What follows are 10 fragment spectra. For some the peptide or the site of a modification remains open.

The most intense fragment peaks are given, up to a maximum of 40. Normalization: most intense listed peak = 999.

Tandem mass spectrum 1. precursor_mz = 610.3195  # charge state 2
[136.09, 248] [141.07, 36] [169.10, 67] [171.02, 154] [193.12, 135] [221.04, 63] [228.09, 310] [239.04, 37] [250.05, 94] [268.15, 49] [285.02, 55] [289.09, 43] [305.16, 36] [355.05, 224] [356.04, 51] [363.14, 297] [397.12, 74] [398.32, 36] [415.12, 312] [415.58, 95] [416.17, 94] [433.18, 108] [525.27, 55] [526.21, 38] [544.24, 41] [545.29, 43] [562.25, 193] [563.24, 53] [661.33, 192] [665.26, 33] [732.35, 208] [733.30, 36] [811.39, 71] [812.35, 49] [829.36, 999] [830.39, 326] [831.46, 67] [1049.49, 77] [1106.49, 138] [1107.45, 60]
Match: IGGYPAVEQGTK
Assignment confidence: confident, 99%
Other contenders: none found
Elemental formula: C54H86N14O18
Error: -0.0 ppm
Bond coverage: 9 of 11
Protein match: Uncharacterized protein (Tery_1810, Q114K7)
Peak labels:
imm Y 136.09
b2 171.02
b3 228.09
y3 305.16
a4 363.14
y8(2+) 415.12
y4 433.18
y10(2+) 525.27
y5-H2O 544.24
y5 562.25
y5 M+1 563.24
y6 661.33
y7 732.35
y7 M+1 733.30
y8-H2O 811.39
y8 829.36
y8 M+1 830.39
y10 1049.49
y11 1106.49
y11 M+1 1107.45

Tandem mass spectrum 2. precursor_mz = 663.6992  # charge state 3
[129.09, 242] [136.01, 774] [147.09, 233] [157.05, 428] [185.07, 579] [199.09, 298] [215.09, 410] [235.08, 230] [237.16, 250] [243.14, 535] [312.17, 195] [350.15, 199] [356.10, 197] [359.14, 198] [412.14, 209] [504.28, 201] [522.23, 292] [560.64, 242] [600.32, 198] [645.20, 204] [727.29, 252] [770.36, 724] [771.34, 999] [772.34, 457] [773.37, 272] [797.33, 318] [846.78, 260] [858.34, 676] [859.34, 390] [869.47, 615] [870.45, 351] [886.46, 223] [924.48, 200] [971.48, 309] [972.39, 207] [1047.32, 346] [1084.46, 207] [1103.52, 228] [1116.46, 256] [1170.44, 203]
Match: LAIVGGTHGNEFTGIYLVK
Assignment confidence: fairly confident, 90%
Other contenders: none found
Elemental formula: C92H145N23O26
Error: +1.3 ppm
Bond coverage: 6 of 18
Protein match: Probable aspartoacylase (Tery_4698, Q10VR3)
Peak labels:
y1-H2O 129.09
imm Y 136.01
y1 147.09
a2 157.05
b2 185.07
y3 359.14
y4-H2O 504.28
y4 522.23
y15(2+) 797.33
y16(2+) 846.78

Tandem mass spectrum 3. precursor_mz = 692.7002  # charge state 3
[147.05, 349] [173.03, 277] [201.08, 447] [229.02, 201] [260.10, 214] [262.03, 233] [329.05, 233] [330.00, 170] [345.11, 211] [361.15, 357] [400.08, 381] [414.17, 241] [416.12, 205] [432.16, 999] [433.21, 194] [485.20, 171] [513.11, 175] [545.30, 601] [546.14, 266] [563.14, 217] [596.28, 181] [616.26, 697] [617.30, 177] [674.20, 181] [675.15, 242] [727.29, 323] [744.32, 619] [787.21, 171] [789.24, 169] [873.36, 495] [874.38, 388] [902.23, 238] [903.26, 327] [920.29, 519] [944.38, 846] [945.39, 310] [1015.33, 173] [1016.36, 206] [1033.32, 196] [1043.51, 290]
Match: FNTAEEIDLVAEQAIATIK
Assignment confidence: confident, 99%
Other contenders: none found
Elemental formula: C92H150N22O32
Error: +0.1 ppm
Bond coverage: 13 of 18
Protein match: Cysteine desulfurase IscS (iscS, Q10XG6)
Peak labels:
y1 147.05
y2 260.10
b2 262.03
b3-H2O 345.11
y3 361.15
y4-H2O 414.17
b4-H2O 416.12
y4 432.16
y4 M+1 433.21
y5 545.30
b5 563.14
y6 616.26
y6 M+1 617.30
b6-H2O 674.20
b6-NH3 675.15
y7-NH3 727.29
y7 744.32
b7-H2O 787.21
y8 873.36
b8-H2O 902.23
b8-NH3 903.26
b8 920.29
y9 944.38
y9 M+1 945.39
b9-H2O 1015.33
b9-NH3 1016.36
b9 1033.32
y10 1043.51

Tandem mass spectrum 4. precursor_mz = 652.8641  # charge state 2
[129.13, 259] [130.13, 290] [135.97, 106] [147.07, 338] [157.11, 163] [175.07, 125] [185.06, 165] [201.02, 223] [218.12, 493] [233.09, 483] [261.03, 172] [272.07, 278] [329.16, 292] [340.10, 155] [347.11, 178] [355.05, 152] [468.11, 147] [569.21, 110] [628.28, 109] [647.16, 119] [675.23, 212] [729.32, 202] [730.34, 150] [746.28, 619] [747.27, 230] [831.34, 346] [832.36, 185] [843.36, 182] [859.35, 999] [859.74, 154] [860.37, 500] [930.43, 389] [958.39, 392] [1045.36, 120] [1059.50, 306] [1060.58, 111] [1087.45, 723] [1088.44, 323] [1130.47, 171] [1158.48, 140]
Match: RLFEEALVEAK
Assignment confidence: confident, 99%
Other contenders: none found
Elemental formula: C59H97N15O18
Error: +0.0 ppm
Bond coverage: 6 of 10
Protein match: RNAse R (Tery_1511, Q115M8)
Peak labels:
a1 or y1-H2O 129.13
y1 147.07
y2-NH3 201.02
y2 218.12
y3-H2O or b5-H2O(2+) 329.16
y3 347.11
b5 675.23
b6-NH3 729.32
b6 746.28
b6 M+1 747.27
b7 859.35
b8 958.39
b9 1087.45
b9 M+1 1088.44
y10-H2O or a10 1130.47
b10 1158.48

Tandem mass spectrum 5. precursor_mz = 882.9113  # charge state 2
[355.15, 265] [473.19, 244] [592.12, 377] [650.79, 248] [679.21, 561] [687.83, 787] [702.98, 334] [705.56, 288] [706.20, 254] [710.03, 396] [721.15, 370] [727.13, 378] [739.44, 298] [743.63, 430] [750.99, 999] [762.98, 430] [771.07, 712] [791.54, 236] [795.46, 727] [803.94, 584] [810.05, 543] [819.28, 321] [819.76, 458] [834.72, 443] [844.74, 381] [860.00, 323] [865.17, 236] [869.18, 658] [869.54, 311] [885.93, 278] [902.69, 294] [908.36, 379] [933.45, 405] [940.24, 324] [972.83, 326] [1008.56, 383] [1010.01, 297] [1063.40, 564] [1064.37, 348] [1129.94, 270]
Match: SGQLDSNPFNLSDTNR
Assignment confidence: fairly confident, 90%
Other contenders: none found
Elemental formula: C72H113N23O29
Error: +0.3 ppm
Bond coverage: 4 of 15
Protein match: Pentapeptide repeat (Tery_4098, Q10XB8)
Peak labels:
a5 473.19
y5 592.12
y6 705.56
y7 819.28
y9 1063.40
y9 M+1 1064.37

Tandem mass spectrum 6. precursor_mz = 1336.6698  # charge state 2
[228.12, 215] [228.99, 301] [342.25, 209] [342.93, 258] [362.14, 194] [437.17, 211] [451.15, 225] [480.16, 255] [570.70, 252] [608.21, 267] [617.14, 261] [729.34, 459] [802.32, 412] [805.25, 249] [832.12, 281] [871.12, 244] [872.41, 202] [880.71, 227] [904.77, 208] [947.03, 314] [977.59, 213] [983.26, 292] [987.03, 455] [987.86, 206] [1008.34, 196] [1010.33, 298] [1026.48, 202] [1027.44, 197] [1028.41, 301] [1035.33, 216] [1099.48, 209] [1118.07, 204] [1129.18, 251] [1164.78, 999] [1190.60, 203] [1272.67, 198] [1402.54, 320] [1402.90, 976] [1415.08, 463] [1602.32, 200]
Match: LIDVQVFVDQNGNGFPEANEPITR
Assignment confidence: tentative, 60%
Other contenders: anything else (tentative, 40%)
Peak labels:
b3 342.25
y6 729.34
y16-H2O(2+) 871.12
y9 1026.48

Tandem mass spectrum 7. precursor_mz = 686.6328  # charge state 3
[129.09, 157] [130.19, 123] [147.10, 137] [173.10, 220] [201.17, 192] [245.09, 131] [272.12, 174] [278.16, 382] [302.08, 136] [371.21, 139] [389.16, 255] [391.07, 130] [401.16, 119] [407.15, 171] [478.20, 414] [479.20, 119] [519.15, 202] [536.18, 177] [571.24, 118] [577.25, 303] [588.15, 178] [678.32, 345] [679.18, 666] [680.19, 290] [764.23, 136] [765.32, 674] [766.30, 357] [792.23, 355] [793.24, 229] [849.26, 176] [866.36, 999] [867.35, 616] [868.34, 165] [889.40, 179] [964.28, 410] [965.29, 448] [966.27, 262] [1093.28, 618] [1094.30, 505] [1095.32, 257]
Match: KC(cam)DDC(cam)IGDEVTSTVAEMK
Assignment confidence: confident, 99%
Other contenders: none found
Elemental formula: C81H136N22O34S3
Error: +0.7 ppm
Bond coverage: 15 of 17
Protein match: Phosphoglycerate kinase (pgk, Q10Z46)
Peak labels:
y1-H2O 129.09
y1 147.10
b2-NH3 272.12
y2 278.16
y3-H2O 389.16
y3 407.15
y4 478.20
y4 M+1 479.20
b4 519.15
y5 577.25
b10-NH3(2+) or b10-H2O(2+) 588.15
y6 678.32
b5 679.18
b5 M+1 680.19
a6 764.23
y7 765.32
y7 M+1 766.30
b6 792.23
b6 M+1 793.24
b7 849.26
y8 866.36
y8 M+1 867.35
b8 964.28
y17(2+) 965.29
b9 1093.28
b9 M+1 1094.30

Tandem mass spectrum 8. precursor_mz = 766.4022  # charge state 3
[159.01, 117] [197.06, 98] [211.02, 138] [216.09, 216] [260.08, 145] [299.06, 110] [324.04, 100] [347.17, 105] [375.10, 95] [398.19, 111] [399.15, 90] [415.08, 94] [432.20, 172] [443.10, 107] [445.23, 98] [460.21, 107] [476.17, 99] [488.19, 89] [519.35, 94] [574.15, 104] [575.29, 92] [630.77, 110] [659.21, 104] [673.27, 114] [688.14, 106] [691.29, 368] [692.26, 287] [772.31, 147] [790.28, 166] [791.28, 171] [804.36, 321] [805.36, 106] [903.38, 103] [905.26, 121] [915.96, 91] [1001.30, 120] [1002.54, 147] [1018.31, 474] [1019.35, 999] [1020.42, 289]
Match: LPIYSDTIDFISQLSQTDLK
Assignment confidence: confident, 99%
Other contenders: none found
Elemental formula: C104H165N23O35
Error: +0.4 ppm
Bond coverage: 10 of 19
Protein match: HAD-superfamily hydrolase, subfamily IA, variant 3 (Tery_1995, Q113S9)
Peak labels:
b2 211.02
y2 260.08
b3 324.04
y3 375.10
y4 476.17
b5 or b10-H2O(2+) 574.15
b11-H2O(2+) 630.77
y6-H2O 673.27
y6 691.29
b7-H2O 772.31
b7 790.28
y7 804.36
y7 M+1 805.36
b8 903.38
b9 1018.31
y9 or b18(2+) 1019.35

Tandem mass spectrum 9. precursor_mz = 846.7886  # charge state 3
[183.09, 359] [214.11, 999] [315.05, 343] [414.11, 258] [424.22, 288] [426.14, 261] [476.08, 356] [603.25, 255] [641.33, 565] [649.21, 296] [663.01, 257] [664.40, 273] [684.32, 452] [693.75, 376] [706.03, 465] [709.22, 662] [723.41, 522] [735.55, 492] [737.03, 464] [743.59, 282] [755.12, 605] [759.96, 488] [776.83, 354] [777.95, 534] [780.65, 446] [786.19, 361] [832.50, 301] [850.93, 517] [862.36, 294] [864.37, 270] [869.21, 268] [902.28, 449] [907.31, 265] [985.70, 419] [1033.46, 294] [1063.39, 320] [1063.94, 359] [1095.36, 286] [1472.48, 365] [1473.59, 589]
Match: VNVTPIVNTKPIASNDNLATNAGSK
Assignment confidence: fairly confident, 90%
Other contenders: none found
Elemental formula: C108H184N32O38
Error: -0.4 ppm
Bond coverage: 6 of 24
Protein match: Integrin, beta chain-like (Tery_1890, Q114C8)
Peak labels:
b2 214.11
b4 414.11
y5 476.08
b7 723.41
y15(2+) 737.03
b16(2+) 832.50
y21(2+) 1063.39
y15 1472.48

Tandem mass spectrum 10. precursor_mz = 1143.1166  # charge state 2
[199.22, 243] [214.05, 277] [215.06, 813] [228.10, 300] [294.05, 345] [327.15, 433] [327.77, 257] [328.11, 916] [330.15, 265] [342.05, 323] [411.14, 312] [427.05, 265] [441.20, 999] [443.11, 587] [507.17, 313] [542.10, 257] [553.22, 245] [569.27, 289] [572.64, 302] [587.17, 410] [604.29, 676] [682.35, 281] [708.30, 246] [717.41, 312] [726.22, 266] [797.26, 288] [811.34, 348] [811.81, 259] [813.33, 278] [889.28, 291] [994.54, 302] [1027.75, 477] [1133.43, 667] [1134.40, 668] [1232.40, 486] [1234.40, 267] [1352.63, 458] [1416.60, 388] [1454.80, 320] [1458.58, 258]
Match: NIVLELEELVSSNQIVSDGVK
Assignment confidence: fairly confident, 90%
Other contenders: none found
Elemental formula: C99H169N25O36
Error: +1.1 ppm
Bond coverage: 8 of 20
Protein match: FIST C-domain domain-containing protein (Tery_3390, Q10Z33)
Peak labels:
b2 228.10
b3 327.15
b5 569.27
y6 604.29
b6 682.35
y7 717.41
b7 811.34
y11 1133.43
precursor-H2O(2+) 1134.40

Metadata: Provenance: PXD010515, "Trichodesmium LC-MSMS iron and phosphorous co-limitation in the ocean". The sample originates from Trichodesmium erythraeum IMS101. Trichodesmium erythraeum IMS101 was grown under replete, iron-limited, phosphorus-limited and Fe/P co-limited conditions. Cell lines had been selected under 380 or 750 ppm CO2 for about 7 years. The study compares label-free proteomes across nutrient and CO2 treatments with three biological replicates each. The sample: strain: IMS101. Digestion protease: trypsin. Mass spectrometer used: Orbitrap Fusion. Fragment masses are of low resolution, good to about 0.5 m/z.